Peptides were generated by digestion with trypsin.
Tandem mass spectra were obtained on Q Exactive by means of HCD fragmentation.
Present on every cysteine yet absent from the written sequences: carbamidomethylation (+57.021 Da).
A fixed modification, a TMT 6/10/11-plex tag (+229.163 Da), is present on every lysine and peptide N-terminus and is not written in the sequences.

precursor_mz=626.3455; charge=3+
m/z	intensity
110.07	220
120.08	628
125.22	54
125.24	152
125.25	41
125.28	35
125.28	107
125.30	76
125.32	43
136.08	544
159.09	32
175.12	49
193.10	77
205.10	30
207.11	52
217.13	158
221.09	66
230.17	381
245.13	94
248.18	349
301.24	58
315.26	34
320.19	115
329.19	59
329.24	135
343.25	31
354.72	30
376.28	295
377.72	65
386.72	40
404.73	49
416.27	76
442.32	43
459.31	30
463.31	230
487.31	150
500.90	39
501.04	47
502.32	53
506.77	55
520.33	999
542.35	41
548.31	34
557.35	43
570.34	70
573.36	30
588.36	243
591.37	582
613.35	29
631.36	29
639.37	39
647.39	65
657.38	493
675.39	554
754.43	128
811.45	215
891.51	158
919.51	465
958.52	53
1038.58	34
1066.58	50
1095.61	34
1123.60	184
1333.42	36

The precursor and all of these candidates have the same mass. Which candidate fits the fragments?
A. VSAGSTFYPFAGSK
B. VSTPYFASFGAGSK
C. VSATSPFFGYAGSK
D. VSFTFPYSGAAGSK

Best fit: C

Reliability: 99%
Assignments: {"y_3": 520.33, "immonium F": 120.08, "y_4": 591.37, "b_5": 675.39, "immonium Y": 136.08, "b_5-H2O": 657.38, "b_7": 919.51, "cleaved tag": 230.17, "y_1": 376.28, "b_4": 588.36, "y_2": 463.31, "y_6": 811.45, "b_9": 1123.60, "int(PF-CO)": 217.13, "a_7": 891.51, "b_3": 487.31, "b_1": 329.24, "y_5": 754.43, "int(PF)": 245.13, "int(GY-CO)": 193.10, "b_2": 416.27, "b_4-H2O": 570.34, "int(GY)": 221.09, "a_5": 647.39, "y_5(2+)": 377.72, "a_1": 301.24, "y_3-H2O": 502.32, "y_7": 958.52, "b_8": 1066.58, "a_8": 1038.58, "a_9": 1095.61, "a_3": 459.31, "y_4-H2O": 573.36, "int(FG)": 205.10}